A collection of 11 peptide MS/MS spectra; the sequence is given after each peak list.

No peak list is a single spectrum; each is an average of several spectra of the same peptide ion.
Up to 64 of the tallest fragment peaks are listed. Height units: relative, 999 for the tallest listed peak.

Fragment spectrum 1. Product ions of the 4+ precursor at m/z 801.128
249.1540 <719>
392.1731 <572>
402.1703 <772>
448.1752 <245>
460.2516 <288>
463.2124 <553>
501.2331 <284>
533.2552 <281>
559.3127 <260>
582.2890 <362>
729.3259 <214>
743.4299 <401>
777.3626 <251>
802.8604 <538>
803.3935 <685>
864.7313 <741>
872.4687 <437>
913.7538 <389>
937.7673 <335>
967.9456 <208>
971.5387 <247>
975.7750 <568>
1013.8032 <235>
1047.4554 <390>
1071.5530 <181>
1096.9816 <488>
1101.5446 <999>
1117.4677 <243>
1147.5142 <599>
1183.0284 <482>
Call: YLDAFGGIATVC[Carbamidomethyl]C[Carbamidomethyl]GHC[Carbamidomethyl]HPDVVEAIVNQAK
Confidence: 0.90
Fragment annotation:
mz,ion
249.1540,a2
392.1731,b3
460.2516,y4
463.2124,b4
559.3127,y5
743.4299,y7
864.7313,y24+++
872.4687,y8
913.7538,y25+++
971.5387,y9
975.7750,y27+++
1047.4554,y18++
1096.9816,y19++
1147.5142,y20++
1183.0284,y21++

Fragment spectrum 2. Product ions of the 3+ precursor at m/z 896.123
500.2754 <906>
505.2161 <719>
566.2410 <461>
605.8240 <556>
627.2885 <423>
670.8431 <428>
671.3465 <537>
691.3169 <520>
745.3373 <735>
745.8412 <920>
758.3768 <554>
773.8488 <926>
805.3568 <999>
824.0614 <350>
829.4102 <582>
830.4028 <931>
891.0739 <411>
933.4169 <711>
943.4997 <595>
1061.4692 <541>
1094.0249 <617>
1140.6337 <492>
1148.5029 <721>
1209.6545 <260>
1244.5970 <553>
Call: VVPGFPPVYAIGPLMSQQNSVDEGGK
Confidence: 0.90
Fragment annotation:
mz,ion
500.2754,b5
505.2161,y5
566.2410,y11-NH3++
691.3169,y7
745.3373,y14++
745.8412,y14++ 13C
773.8488,y15++
805.3568,y8
830.4028,y16++
933.4169,y9
1061.4692,y10
1094.0249,y21++
1140.6337,b11
1148.5029,y11
1244.5970,y24++

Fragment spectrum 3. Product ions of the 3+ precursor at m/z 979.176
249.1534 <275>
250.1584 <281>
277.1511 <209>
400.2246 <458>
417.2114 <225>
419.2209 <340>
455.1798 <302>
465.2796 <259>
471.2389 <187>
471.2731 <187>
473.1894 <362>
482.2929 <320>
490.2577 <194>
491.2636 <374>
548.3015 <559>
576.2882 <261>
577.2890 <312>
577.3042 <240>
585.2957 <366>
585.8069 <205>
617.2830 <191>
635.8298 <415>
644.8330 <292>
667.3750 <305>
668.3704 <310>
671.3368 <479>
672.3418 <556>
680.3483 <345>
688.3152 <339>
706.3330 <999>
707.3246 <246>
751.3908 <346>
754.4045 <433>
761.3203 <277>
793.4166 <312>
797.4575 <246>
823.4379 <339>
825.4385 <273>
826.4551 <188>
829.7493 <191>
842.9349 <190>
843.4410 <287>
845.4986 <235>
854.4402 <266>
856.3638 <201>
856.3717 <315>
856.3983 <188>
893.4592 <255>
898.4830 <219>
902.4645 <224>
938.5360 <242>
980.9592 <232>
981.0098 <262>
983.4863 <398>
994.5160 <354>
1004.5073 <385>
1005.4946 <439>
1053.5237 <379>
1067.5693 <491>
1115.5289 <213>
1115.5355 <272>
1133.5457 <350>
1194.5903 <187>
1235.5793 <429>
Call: YIAAASEPVATITAAATVTEC[Carbamidomethyl]KPAPVVAY
Confidence: 0.90
Fragment annotation:
mz,ion
249.1534,a2
277.1511,b2
419.2209,b4
482.2929,int(PVATI)
490.2577,b5
548.3015,y5
577.2890,b6
688.3152,b7-H2O
706.3330,b7
707.3246,b7 13C
902.4645,b9
1004.5073,y9
1005.4946,y9 13C
1115.5355,y10-H2O
1133.5457,y10
1194.5903,b24++

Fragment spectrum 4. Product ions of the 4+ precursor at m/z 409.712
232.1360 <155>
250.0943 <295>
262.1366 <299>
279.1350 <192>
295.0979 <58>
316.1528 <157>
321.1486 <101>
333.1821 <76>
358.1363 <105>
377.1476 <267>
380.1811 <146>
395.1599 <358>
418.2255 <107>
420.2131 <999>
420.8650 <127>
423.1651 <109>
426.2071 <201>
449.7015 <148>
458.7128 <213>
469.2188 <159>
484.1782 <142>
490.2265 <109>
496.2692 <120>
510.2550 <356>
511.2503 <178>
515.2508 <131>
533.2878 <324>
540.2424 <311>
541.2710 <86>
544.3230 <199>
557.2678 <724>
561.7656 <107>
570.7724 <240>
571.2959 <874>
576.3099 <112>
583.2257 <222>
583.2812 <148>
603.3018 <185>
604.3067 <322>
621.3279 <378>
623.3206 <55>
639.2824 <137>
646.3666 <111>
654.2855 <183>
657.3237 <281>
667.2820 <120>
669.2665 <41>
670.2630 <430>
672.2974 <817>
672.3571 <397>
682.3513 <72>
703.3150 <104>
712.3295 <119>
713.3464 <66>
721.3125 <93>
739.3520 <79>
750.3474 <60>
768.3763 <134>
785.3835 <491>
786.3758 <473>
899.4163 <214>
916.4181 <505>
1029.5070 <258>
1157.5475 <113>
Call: VLEHQIMLDHSTGR
Confidence: 0.99
Fragment annotation:
mz,ion
232.1360,y2
279.1350,y5++
316.1528,y3-NH3
333.1821,y3
377.1476,int(EHQ-H2O)
380.1811,int(LEH)
395.1599,int(EHQ)
420.2131,y4
449.7015,y8-H2O++
458.7128,y8++
515.2508,y9++
540.2424,y5-NH3
557.2678,y5
570.7724,y10-NH3++
639.2824,y11-NH3++
654.2855,y6-H2O
672.2974,y6
703.3150,y12-H2O++
712.3295,y12++
785.3835,y7
786.3758,y7 13C
916.4181,y8
1029.5070,y9
1157.5475,y10

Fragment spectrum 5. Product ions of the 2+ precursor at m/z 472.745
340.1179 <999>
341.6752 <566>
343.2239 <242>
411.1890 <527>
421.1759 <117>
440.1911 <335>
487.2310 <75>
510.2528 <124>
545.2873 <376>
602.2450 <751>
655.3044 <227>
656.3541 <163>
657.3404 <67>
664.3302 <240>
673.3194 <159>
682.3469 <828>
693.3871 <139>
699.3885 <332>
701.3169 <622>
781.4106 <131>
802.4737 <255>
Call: YVHSDVPK
Confidence: 0.99
Fragment annotation:
mz,ion
340.1179,int(HSD)
341.6752,y6++
343.2239,y3
487.2310,b4
545.2873,y5
602.2450,b5
664.3302,y6-H2O
673.3194,a6
682.3469,y6
701.3169,b6
781.4106,y7

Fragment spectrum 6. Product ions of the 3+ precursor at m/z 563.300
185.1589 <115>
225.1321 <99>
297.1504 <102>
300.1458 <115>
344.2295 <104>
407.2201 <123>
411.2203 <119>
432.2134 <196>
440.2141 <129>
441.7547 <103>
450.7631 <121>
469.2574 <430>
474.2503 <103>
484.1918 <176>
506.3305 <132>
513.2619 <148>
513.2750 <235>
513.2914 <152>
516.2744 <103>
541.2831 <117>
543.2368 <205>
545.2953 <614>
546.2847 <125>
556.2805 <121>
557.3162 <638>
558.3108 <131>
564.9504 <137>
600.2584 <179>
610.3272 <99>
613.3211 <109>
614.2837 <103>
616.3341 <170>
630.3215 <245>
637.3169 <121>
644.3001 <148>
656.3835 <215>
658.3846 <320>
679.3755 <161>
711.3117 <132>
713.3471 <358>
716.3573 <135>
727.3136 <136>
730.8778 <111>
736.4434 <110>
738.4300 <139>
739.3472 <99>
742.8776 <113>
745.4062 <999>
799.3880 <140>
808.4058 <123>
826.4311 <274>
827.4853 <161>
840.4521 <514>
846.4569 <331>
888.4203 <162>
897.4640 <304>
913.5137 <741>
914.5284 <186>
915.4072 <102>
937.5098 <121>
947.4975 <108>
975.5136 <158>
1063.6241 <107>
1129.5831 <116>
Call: VVEGGVAETTSLLEQR
Confidence: 0.90
Fragment annotation:
mz,ion
300.1458,int(VAE)
432.2134,y3
474.2503,y8++
513.2914,a6
541.2831,b6
545.2953,y4
658.3846,y5
745.4062,y6
846.4569,y7
947.4975,y8
1129.5831,y10-H2O

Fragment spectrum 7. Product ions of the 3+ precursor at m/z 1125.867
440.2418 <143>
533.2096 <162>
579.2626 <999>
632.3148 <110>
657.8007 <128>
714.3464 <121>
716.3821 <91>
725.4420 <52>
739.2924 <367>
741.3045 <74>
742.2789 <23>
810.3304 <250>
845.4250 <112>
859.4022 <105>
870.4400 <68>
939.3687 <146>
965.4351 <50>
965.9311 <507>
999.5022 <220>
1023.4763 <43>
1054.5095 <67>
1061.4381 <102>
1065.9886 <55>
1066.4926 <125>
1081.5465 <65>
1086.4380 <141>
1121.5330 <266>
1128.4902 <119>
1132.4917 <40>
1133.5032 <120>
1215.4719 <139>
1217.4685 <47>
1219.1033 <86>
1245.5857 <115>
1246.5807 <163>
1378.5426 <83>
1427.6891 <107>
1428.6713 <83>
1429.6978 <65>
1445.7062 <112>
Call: VATSSGENIDSAISIPTLQLYEFEAC[Carbamidomethyl]PFC[Carbamidomethyl]R
Confidence: 0.90
Fragment annotation:
mz,ion
440.2418,int(PTLQ)
579.2626,y4
716.3821,int(PTLQLY)
739.2924,y5
810.3304,y6
859.4022,b9
939.3687,y7
965.9311,y15++
1065.9886,y17++
1066.4926,y17++ 13C
1086.4380,y8
1132.4917,b12
1215.4719,y9
1245.5857,b13
1246.5807,b13 13C
1378.5426,y10
1427.6891,b15-H2O
1428.6713,b15-NH3
1429.6978,b15-NH3 13C
1445.7062,b15

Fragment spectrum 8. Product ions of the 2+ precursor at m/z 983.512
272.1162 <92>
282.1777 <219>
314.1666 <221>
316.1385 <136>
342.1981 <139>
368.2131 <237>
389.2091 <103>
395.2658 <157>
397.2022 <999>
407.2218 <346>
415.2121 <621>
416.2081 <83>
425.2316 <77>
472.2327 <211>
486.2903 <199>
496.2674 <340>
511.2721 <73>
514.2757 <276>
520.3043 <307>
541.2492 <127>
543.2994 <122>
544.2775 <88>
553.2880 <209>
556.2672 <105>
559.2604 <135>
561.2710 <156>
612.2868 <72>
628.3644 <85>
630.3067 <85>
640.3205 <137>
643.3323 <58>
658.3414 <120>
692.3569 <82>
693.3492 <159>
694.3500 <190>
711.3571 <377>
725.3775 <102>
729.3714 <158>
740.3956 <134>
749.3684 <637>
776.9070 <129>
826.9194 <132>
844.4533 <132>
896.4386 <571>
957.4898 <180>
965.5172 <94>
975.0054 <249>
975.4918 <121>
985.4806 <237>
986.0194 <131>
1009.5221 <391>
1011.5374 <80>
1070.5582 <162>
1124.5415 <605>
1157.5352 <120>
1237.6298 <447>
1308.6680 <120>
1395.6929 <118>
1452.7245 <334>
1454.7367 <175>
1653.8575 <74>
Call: VDVTVGSALDIFGGDLPYK
Confidence: 0.99
Fragment annotation:
mz,ion
314.1666,b3
342.1981,int(LDI)
389.2091,y3-H2O
397.2022,b4-H2O
407.2218,y3
415.2121,b4
416.2081,b4 13C
486.2903,a5
496.2674,b5-H2O
514.2757,b5
520.3043,y4
553.2880,b6-H2O
640.3205,b7-H2O
658.3414,b7
692.3569,y6
711.3571,b8-H2O
729.3714,b8
749.3684,y7
826.9194,y16++
896.4386,y8
957.4898,b10
1009.5221,y9
1070.5582,b11
1124.5415,y10
1237.6298,y11
1308.6680,y12
1395.6929,y13
1452.7245,y14

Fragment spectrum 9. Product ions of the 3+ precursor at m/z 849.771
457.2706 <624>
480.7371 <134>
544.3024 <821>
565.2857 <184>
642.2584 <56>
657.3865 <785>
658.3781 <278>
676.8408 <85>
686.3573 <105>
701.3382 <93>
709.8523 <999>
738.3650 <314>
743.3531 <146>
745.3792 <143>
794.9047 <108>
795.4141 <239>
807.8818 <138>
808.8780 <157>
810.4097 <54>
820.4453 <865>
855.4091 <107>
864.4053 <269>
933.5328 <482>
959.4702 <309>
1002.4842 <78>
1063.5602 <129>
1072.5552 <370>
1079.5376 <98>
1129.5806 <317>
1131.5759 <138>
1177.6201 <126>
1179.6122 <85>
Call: VYKPAADVDLGPGSDELYISPNVK
Confidence: 0.90
Fragment annotation:
mz,ion
457.2706,y4
544.3024,y5
565.2857,b11++
657.3865,y6
676.8408,b14-H2O++
701.3382,y13-NH3++
709.8523,y13++
738.3650,y14++
743.3531,b15++
745.3792,b7
794.9047,y15++
807.8818,b16++
820.4453,y7
855.4091,b17-H2O++
864.4053,b17++
933.5328,y8
959.4702,b9
1002.4842,b19++
1072.5552,b10
1129.5806,b11

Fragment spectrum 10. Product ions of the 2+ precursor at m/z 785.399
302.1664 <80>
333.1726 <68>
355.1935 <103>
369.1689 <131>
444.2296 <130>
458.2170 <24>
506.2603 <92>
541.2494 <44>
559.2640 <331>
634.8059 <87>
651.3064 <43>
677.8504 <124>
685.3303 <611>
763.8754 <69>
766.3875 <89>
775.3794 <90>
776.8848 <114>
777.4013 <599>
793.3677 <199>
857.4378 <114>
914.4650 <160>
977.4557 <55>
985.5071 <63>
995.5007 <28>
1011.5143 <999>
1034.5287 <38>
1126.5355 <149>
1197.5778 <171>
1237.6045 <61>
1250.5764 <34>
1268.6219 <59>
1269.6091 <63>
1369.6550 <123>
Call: TVTAADPHPSFLADK
Confidence: 0.99
Fragment annotation:
mz,ion
302.1664,b3
333.1726,y3
355.1935,b4-H2O
506.2603,y9++
541.2494,b6-H2O
559.2640,b6
634.8059,y12++
685.3303,y13++
776.8848,parent-NH3++
777.4013,y7
793.3677,b8
914.4650,y8
977.4557,b10
1011.5143,y9
1126.5355,y10
1197.5778,y11
1237.6045,b12
1268.6219,y12
1269.6091,y12 13C
1369.6550,y13

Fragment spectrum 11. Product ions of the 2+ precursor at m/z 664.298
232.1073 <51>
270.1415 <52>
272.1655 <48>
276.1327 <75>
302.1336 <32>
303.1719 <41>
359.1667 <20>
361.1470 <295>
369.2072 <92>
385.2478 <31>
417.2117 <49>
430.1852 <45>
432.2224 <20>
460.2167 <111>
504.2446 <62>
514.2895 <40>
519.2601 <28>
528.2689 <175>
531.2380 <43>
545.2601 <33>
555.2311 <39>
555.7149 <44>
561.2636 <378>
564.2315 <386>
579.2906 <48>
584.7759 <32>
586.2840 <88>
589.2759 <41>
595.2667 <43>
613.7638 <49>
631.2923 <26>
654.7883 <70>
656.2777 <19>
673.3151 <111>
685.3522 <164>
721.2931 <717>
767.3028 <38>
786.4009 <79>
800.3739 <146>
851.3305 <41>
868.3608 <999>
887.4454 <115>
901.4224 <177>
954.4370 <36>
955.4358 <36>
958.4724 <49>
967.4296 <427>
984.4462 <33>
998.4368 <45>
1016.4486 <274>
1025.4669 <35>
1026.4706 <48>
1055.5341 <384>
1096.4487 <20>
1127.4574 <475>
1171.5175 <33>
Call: TVC[Carbamidomethyl]VFC[Carbamidomethyl]GSNAGR
Confidence: 0.99
Fragment annotation:
mz,ion
303.1719,y3
359.1667,int(VC[Carbamidomethyl]V)
361.1470,b3
417.2117,y4
432.2224,a4
460.2167,b4
504.2446,y5
555.2311,y10-H2O++
555.7149,y10-NH3++
561.2636,y6
564.2315,y10++
589.2759,b5-H2O
613.7638,y11++
721.2931,y7
767.3028,b6
851.3305,y8-NH3
868.3608,y8
967.4296,y9
1096.4487,b10
1127.4574,y10

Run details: The origin of the sample is Zea mays. Fragmentation = CID.